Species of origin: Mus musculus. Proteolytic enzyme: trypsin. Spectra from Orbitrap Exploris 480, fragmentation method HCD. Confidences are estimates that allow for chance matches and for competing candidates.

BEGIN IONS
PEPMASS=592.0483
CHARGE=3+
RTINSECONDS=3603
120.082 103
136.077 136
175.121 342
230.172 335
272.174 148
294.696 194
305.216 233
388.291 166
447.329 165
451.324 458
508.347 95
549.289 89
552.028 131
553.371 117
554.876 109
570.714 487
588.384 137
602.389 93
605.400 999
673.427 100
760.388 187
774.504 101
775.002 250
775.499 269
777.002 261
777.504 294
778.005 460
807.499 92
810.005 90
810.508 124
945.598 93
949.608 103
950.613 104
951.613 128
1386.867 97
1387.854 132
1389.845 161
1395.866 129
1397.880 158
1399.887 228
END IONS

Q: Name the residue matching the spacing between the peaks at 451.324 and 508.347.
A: The distance between the peaks is 57.023, which fits the residue mass of glycine (G), 57.021.

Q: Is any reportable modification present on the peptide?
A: Yep: a TMTpro tag on the N-terminus, oxidation on M1, a TMTpro tag on K5 and a TMTpro tag on K8.

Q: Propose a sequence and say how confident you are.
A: (tmtpro)-M(ox)ITAK(tmtpro)PGK(tmtpro) (confidence 0.99)

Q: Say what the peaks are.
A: y1 451.324; y2 508.347; y3 605.400; y5²⁺ 554.876; intact tag 305.216

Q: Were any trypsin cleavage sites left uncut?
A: No.

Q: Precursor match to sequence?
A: The deviation from the calculated m/z of 592.0407 is +12.8 ppm.